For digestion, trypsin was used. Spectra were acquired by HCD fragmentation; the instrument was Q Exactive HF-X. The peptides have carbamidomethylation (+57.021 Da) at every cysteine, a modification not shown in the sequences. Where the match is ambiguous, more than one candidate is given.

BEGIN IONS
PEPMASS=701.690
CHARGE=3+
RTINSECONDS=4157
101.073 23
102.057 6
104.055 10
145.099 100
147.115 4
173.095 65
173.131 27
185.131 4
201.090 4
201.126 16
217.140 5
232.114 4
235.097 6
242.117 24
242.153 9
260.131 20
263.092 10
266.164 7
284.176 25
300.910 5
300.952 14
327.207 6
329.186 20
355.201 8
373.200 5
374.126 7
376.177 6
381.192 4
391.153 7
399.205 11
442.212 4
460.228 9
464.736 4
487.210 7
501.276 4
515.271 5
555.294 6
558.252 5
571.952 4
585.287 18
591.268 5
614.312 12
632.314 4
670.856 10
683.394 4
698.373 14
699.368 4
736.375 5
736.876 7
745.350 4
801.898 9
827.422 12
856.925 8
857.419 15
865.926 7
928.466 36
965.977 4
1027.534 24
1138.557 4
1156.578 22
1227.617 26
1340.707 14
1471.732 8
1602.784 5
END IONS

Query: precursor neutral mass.
The expression (m/z − 1.00728) × 3 evaluates to 2102.048 Da.

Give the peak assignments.
147.115: y1; 284.176: y2; 399.205: y3; 585.287: y4; 698.373: y5; 827.422: y6; 928.466: y7; 464.736: y7++; 1027.534: y8; 1156.578: y9; 1227.617: y10; 614.312: y10++; 1340.707: y11; 670.856: y11++; 1471.732: y12; 736.375: y12++; 1602.784: y13; 801.898: y13++; 865.926: y14++; 173.095: b2; 260.131: b3; 501.276: b5; 632.314: b6; 266.164: y2-H2O; 381.192: y3-H2O; 856.925: y14-H2O++; 857.419: y14-NH3++; 242.117: b3-H2O; 355.201: b4-H2O; 745.350: b7-H2O; 145.099: a2; 173.131: int(SL-CO); 185.131: int(LA); 201.090: int(AE); 201.126: int(SL); 235.097: int(MM-CO); 242.153: int(LQ); 263.092: int(MM); 329.186: int(SLQ); 376.177: int(MML); 391.153: int(QMM); 460.228: int(SLQM); 101.073: immonium Q; 102.057: immonium E; 104.055: immonium M; 736.876: y12++ isotope

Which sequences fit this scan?
TASLQMMLAEVTELWDHK (secure, 99%)

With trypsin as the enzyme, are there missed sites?
It has none.